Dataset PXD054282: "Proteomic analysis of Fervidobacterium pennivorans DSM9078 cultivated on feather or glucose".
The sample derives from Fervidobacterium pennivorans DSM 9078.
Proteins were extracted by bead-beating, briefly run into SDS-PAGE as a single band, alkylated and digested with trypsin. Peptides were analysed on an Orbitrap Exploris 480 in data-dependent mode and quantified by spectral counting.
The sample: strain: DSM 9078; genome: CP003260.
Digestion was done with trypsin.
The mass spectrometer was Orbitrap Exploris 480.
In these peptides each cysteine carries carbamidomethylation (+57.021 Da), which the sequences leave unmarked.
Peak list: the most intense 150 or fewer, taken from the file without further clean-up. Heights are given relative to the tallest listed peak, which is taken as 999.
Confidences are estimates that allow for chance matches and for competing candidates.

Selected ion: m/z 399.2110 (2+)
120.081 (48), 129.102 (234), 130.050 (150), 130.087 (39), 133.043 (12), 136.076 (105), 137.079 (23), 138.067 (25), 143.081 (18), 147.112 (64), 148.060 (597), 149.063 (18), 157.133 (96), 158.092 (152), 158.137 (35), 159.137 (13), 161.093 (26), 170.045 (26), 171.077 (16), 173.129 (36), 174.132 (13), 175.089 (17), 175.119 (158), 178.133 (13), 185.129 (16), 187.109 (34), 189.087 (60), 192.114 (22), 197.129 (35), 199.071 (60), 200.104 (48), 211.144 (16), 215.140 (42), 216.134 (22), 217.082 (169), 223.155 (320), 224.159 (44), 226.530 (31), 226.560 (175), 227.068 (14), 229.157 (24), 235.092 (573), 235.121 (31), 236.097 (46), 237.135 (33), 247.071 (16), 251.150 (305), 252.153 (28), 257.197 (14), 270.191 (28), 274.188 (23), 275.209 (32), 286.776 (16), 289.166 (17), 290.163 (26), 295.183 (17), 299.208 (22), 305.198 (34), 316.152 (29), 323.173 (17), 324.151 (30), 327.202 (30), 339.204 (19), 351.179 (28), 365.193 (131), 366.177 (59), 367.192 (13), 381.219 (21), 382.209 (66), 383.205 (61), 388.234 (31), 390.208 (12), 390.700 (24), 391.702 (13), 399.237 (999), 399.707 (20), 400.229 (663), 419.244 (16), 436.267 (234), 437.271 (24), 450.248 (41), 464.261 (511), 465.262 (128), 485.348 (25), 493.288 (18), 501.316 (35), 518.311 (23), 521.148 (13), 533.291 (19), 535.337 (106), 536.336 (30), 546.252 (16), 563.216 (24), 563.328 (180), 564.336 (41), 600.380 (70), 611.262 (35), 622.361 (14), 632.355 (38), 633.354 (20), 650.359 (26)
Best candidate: HIGGVVSE (prob. 0.95)
PTMs: none
Formula: C34H56N10O12
Share of listed intensity explained: 47%
Cleavages seen: 5 of 7
Protein match: L-asparaginase/GlutRNAGln amidotransferase subunit D (Ferpe_1903, H9UEK9)
Organism: Fervidobacterium pennivorans
Neutral mass: 796.407 Da
Cleavage: one end was not made by the enzyme
Explained peaks:
148.060	y1
235.092	y2
464.261	b5
223.155	a2
251.150	b2
436.267	a5
563.328	b6
217.082	y2-H2O
130.050	y1-H2O
365.193	b4
465.262	b5 isotope
535.337	a6
236.097	y2 isotope
224.159	a2 isotope
564.336	b6 isotope
632.355	b7-H2O
187.109	int VS
536.336	a6 isotope
327.202	int IGGV
316.152	y3-H2O
252.153	b2 isotope
290.163	b3-H2O
650.359	b7
437.271	a5 isotope
390.700	parent-NH3++
633.354	b7-H2O isotope
149.063	y1 isotope
390.208	parent-H2O++